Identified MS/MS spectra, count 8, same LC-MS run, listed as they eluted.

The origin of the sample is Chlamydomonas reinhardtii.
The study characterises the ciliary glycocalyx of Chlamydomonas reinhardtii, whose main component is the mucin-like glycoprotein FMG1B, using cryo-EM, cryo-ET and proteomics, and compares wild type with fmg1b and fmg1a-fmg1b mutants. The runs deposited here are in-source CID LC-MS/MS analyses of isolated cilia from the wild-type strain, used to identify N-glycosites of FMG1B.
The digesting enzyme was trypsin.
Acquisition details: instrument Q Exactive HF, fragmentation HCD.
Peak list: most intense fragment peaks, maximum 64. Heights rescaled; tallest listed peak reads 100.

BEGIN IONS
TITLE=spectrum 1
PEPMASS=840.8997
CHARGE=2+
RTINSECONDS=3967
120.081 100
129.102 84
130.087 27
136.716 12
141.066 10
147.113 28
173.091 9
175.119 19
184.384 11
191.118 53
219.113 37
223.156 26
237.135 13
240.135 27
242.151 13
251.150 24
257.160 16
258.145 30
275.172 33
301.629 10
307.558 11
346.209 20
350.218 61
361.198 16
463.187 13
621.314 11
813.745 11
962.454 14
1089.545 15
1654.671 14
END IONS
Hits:
1. FAEDEKLEQMNAQK - 90%
Assigned peaks: 120.081 is imm F; 129.102 is y1-H2O; 130.087 is y1-NH3; 147.113 is y1; 191.118 is a2; 219.113 is b2; 257.160 is y2-H2O; 258.145 is y2-NH3; 275.172 is y2; 346.209 is y3; 463.187 is b4; 962.454 is b8

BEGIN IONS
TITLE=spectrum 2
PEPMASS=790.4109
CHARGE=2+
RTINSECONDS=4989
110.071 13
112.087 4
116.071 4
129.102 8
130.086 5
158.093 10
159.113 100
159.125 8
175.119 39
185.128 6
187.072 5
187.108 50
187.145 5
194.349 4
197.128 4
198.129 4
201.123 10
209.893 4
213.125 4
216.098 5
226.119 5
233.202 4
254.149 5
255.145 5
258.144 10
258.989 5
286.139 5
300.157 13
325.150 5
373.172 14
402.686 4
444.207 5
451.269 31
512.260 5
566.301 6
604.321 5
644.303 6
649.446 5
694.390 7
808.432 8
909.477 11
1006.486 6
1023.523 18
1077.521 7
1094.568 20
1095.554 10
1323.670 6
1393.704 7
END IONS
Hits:
1. SVADLANTNKDYLR - 99%
Assigned peaks: 112.087 is imm R-NH3; 158.093 is y1-NH3; 159.113 is a2; 175.119 is y1; 185.128 is internal LA; 187.072 is internal AD; 187.108 is b2; 216.098 is internal NT; 258.144 is b3; 286.139 is internal VAD; 300.157 is internal ADL; 373.172 is b4; 451.269 is y3; 512.260 is y8^2; 566.301 is y4; 604.321 is y10^2; 694.390 is y5; 808.432 is y6; 909.477 is y7; 1006.486 is y8-NH3; 1023.523 is y8; 1077.521 is y9-NH3; 1094.568 is y9; 1393.704 is y12

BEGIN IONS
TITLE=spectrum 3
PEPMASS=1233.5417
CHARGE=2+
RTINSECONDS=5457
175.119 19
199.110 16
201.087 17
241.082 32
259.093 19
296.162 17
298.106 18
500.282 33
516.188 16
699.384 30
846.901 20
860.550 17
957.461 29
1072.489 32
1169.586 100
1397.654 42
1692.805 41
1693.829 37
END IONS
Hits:
1. AEEGEEEPPTPLDDEEGAAPVER - 90%
Assigned peaks: 175.119 is y1; 201.087 is b2; 241.082 is internal EE-H2O; 259.093 is internal EE; 296.162 is internal PPT; 500.282 is y4; 516.188 is b5; 699.384 is y7; 846.901 is y16^2; 957.461 is y9; 1072.489 is y10; 1397.654 is y13; 1692.805 is y16

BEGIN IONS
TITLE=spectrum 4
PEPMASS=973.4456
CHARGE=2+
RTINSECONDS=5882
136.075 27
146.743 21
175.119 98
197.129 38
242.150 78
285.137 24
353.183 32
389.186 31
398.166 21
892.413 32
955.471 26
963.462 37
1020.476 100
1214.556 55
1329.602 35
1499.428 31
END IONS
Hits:
1. GALM[Oxidation]LDDGHGAEELSQMR - 90%
Assigned peaks: 175.119 is y1; 242.150 is b3; 389.186 is b4; 892.413 is y7; 963.462 is y8; 1020.476 is y9; 1214.556 is y11; 1329.602 is y12

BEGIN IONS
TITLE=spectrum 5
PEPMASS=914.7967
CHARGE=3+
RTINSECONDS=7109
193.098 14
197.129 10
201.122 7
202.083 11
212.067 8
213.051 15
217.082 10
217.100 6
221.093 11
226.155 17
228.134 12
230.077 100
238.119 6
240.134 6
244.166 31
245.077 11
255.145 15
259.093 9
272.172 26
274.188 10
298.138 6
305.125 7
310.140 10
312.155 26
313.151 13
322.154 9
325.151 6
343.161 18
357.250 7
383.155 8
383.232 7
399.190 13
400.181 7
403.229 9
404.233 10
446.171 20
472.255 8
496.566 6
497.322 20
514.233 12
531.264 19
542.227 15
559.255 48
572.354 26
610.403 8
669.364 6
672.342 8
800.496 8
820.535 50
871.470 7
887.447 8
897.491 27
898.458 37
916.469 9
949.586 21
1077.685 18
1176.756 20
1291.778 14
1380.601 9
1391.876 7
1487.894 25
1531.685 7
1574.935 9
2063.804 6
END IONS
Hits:
1. DNLGYTDEEMSPVDVKEPILPKPR - 99%
Assigned peaks: 193.098 is internal GY-CO; 197.129 is internal PV; 202.083 is a2; 212.067 is b2-H2O; 213.051 is b2-NH3; 217.082 is internal TD; 221.093 is internal GY; 226.155 is internal PK; 228.134 is internal NL; 230.077 is b2; 245.077 is internal DE; 255.145 is y2-NH3; 259.093 is internal EE; 272.172 is y2; 312.155 is internal PVD; 325.151 is b3-H2O; 343.161 is b3; 383.155 is b4-NH3; 399.190 is internal SPVD; 400.181 is b4; 497.322 is y4; 610.403 is y5; 820.535 is y7; 949.586 is y8; 1077.685 is y9; 1176.756 is y10; 1291.778 is y11; 1487.894 is y13; 1574.935 is y14

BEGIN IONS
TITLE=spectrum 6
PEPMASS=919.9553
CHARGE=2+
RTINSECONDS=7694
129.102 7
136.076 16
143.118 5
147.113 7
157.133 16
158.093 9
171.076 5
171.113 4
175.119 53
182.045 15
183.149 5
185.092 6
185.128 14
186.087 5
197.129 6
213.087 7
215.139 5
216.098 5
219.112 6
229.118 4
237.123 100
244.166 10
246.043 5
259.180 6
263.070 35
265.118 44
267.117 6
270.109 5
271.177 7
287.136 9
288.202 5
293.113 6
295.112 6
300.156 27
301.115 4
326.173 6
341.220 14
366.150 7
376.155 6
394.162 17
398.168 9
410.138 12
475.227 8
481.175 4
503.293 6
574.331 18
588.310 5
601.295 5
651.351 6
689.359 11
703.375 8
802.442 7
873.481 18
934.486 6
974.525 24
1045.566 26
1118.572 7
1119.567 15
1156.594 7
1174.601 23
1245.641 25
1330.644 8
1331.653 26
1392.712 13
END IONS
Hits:
1. ALDM[Oxidation]FAEATGLEASQLR - 99%
Assigned peaks: 157.133 is a2; 158.093 is y1-NH3; 175.119 is y1; 185.128 is b2; 271.177 is y2-NH3; 287.136 is internal ASQ; 288.202 is y2; 300.156 is b3; 366.150 is internal M[Oxidation]FA; 376.155 is internal LDM[Oxidation]; 410.138 is internal DM[Oxidation]F; 481.175 is internal DM[Oxidation]FA; 503.293 is y4; 574.331 is y5; 601.295 is b6-CH4SO; 703.375 is y6; 873.481 is y8; 974.525 is y9; 1045.566 is y10; 1156.594 is y11-H2O; 1174.601 is y11; 1245.641 is y12; 1392.712 is y13

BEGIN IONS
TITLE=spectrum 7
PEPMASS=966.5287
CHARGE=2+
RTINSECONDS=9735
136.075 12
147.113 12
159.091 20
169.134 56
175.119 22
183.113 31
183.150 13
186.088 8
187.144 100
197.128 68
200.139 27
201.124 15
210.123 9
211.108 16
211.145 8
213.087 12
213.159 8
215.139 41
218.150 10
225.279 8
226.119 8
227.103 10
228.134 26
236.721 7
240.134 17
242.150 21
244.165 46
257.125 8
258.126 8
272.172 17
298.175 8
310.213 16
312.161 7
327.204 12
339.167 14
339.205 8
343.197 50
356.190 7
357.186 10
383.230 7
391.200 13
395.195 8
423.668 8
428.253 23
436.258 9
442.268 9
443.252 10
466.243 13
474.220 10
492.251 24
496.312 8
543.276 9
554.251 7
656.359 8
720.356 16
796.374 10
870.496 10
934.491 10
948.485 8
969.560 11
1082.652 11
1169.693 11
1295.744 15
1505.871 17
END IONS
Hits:
1. TLQVQESIVTILDTM[Oxidation]PK - 99%
Assigned peaks: 147.113 is y1; 187.144 is a2; 197.128 is b2-H2O; 215.139 is b2; 244.165 is y2; 327.204 is y3-CH4SO; 343.197 is b3; 356.190 is internal QVQ; 391.200 is y3; 428.253 is y4-CH4SO; 442.268 is b4; 443.252 is internal TILD; 492.251 is y4; 543.276 is y5-CH4SO; 656.359 is y6-CH4SO; 720.356 is y6; 870.496 is y8-CH4SO; 934.491 is y8; 969.560 is y9-CH4SO; 1082.652 is y10-CH4SO

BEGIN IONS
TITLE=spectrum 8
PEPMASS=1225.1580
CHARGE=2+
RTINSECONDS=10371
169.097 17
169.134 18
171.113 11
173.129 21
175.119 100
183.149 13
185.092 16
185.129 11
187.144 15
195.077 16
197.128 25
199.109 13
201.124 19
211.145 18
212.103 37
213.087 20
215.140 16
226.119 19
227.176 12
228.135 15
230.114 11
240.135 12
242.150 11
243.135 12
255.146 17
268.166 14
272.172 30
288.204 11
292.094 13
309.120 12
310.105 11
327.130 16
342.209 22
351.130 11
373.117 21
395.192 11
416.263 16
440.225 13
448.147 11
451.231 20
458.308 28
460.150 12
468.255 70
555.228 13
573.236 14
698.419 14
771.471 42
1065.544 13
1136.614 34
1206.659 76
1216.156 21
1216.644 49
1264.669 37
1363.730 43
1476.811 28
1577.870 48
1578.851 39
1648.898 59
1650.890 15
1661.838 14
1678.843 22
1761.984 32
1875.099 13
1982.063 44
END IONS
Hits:
1. RPVDGSGPLGEVLASAGDIAEGLLR - 90%
Assigned peaks: 175.119 is y1; 212.103 is internal ASA-H2O; 230.114 is internal ASA; 268.166 is internal GPL; 288.204 is y2; 451.231 is b4-NH3; 458.308 is y4; 468.255 is b4; 771.471 is y7; 1065.544 is b11; 1216.156 is parent-H2O^2; 1216.644 is parent-NH3^2; 1661.838 is b18-NH3; 1678.843 is b18; 1982.063 is y21